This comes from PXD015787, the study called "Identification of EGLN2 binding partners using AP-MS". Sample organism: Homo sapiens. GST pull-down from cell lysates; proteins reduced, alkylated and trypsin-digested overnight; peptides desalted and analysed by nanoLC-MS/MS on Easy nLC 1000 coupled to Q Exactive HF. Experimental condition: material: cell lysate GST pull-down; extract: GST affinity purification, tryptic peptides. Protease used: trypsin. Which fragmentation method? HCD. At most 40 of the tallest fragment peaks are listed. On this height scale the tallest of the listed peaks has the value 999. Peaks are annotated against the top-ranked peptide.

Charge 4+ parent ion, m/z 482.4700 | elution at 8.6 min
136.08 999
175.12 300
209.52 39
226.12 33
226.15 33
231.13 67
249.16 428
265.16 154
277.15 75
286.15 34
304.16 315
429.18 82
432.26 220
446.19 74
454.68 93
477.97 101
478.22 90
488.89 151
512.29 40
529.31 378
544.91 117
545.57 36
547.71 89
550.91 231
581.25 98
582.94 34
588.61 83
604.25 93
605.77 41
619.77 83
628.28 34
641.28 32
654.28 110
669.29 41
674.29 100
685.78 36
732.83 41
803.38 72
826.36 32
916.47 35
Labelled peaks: none made
Rank 1: no reliable match
Precursor neutral mass: 1925.851 Da